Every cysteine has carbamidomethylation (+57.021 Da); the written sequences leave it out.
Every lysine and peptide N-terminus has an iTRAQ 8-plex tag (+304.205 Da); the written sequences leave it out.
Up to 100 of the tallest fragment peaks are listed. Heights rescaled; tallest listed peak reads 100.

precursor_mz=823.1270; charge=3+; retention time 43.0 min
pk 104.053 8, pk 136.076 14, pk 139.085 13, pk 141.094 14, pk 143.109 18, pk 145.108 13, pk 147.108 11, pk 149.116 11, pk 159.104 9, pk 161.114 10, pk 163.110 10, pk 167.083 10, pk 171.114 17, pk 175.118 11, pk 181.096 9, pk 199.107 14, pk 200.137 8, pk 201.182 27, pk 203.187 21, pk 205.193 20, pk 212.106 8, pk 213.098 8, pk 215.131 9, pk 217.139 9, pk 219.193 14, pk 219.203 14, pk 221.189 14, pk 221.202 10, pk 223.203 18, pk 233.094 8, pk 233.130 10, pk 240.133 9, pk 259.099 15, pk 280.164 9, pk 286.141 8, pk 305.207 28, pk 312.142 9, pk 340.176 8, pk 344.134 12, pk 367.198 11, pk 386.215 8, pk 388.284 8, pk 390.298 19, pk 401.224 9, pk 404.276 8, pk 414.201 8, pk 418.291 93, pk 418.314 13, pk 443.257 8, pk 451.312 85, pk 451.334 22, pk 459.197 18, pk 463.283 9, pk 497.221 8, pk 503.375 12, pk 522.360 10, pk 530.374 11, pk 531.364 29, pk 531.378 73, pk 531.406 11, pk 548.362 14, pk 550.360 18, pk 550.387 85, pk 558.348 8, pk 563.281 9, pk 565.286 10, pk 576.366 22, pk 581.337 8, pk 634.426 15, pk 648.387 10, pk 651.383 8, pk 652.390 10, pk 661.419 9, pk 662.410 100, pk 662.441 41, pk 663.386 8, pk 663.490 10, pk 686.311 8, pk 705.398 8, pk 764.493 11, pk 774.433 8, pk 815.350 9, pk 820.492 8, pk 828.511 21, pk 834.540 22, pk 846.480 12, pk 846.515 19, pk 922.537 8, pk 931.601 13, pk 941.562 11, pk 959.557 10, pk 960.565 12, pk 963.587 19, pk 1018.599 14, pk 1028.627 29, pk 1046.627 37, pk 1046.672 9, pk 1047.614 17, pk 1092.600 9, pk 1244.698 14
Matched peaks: 451.31 y1 | 550.39 y2 | 834.54 y5 | 963.59 y6 | 1092.60 y7 | 418.29 b1 | 531.38 b2 | 662.41 b3 | 846.52 b5 | 1046.63 b7 | 1244.70 b9 | 828.51 b5-H2O | 941.56 b6-H2O | 1028.63 b7-H2O | 390.30 a1 | 634.43 a3 | 286.14 internal-SPT | 104.05 imm. M
Matches:
1. ILMPSLSPTMEEGNIVK, firm, 99%
Molecular formula: C95[13C]14H187N25[15N]2O32S2 | Precursor error: -3.9 ppm | Matched intensity: 40% | Protein match: Dihydrolipoamide acetyltransferase component of pyruvate dehydrogenase complex (PDHX, A0ABI7YLK9) | Protein's organism: Felis catus

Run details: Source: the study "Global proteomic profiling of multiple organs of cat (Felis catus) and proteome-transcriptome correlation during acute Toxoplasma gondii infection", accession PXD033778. Source species: Felis catus. Experimental condition: time: 7 days post-infection. Protease used: trypsin. Run on TripleTOF 5600.